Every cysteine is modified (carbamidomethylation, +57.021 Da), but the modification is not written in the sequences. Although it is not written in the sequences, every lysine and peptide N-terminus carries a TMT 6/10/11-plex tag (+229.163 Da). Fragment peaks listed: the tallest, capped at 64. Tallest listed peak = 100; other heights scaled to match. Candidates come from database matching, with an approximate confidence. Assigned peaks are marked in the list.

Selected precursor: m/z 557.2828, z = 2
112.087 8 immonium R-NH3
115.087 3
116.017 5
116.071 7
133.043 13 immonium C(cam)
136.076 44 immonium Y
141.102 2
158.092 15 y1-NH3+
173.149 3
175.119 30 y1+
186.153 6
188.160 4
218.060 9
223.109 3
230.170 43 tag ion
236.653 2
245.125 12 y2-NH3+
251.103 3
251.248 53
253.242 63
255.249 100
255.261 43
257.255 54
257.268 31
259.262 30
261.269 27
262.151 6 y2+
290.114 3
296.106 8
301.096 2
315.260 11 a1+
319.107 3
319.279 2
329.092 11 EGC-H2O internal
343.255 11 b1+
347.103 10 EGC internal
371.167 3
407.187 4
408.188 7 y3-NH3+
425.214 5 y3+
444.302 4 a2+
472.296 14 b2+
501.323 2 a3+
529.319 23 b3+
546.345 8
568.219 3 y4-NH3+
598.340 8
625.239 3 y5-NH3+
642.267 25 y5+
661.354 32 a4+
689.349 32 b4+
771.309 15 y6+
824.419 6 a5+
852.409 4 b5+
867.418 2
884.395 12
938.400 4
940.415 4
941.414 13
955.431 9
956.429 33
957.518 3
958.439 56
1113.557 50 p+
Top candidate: LEGCYSR
Chance of being right: 99%
Modified residues: only the fixed ones; Chemical formula: C44[13C]4H77N12[15N]O15S; Monoisotopic mass: 1112.5487 Da; Intensity explained: 41%; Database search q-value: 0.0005; Organism: Cyprinodon variegatus; Observed mass: 1112.551 Da; Residues whose order the peaks leave open: none

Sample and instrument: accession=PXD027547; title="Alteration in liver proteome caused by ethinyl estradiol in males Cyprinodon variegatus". Origin (species): Cyprinodon variegatus. The sample: run type: fraction series; material: liver; sex: male; TMT mix: 5 ethinyl estradiol 100 ng/L pools and 5 solvent control (DMSO) pools; time: 7 days exposure. For digestion, trypsin was used. These spectra were measured on LTQ Orbitrap Elite.